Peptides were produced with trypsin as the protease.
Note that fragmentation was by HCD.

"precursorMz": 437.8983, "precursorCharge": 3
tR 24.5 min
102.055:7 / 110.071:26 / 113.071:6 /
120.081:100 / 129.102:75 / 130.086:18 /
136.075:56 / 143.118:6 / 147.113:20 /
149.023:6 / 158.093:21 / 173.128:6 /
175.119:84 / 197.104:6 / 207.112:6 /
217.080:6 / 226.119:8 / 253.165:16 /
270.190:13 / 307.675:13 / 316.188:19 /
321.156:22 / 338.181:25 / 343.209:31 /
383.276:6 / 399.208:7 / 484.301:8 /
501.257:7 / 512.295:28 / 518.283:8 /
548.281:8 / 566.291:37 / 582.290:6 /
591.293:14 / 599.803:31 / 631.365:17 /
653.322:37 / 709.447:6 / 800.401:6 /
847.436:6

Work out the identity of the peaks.
175.119 -> y1 | 338.181 -> y2 | 566.291 -> y4 | 653.322 -> y5 | 800.401 -> y6 | 599.803 -> y10++ | 512.295 -> b5 | 158.093 -> y1-NH3 | 321.156 -> y2-NH3 | 548.281 -> y4-H2O | 591.293 -> y10-NH3++ | 143.118 -> a2 | 484.301 -> a5 | 217.080 -> internal-SE | 399.208 -> internal-GRGQ | 102.055 -> imm. E | 120.081 -> imm. F | 136.075 -> imm. Y

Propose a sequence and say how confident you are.
1) IGRGQFSEVYR - 99%

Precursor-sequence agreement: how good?
m/z (calc) = 437.8983; error = 0.0 ppm.

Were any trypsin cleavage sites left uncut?
The enzyme failed to cut after R3, giving a count of 1.

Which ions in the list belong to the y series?
y1, y2, y4, y5, y6 and y10.